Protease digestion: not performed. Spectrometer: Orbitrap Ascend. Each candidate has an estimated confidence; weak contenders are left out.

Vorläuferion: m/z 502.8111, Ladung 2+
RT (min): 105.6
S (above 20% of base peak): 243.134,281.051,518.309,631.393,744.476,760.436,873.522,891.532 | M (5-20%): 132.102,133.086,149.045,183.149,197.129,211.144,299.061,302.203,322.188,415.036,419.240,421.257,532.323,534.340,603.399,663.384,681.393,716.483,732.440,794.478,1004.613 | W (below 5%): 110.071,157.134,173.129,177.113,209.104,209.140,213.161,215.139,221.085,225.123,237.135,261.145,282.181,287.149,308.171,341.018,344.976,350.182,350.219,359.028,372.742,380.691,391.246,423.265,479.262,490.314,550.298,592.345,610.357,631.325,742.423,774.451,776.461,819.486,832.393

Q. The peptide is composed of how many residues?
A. Its length is 9 residues.

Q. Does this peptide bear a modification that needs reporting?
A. No modification to report.

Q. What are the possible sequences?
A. LPLAHVLEL (0.99)

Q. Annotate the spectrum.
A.
| m/z | ion |
|---|---|
| 110.071 | imm H |
| 132.102 | y(1) |
| 183.149 | a(2) |
| 209.104 | internal AH |
| 209.140 | internal HV-CO |
| 211.144 | b(2) |
| 213.161 | internal VL |
| 237.135 | internal HV |
| 243.134 | y(2)-H2O |
| 261.145 | y(2) |
| 282.181 | internal PLA |
| 308.171 | internal AHV |
| 322.188 | internal LAH |
| 350.219 | internal HVL |
| 372.742 | b(7)^2 |
| 419.240 | internal PLAH |
| 421.257 | internal LAHV |
| 479.262 | internal HVLE |
| 518.309 | internal PLAHV |
| 532.323 | b(5) |
| 592.345 | y(5)-H2O |
| 603.399 | a(6) |
| 610.357 | y(5) |
| 631.393 | b(6) |
| 663.384 | y(6)-H2O |
| 681.393 | y(6) |
| 716.483 | a(7) |
| 744.476 | b(7) |
| 776.461 | y(7)-H2O |
| 794.478 | y(7) |
| 873.522 | b(8) |
| 891.532 | y(8) |
| 1004.613 | precursor |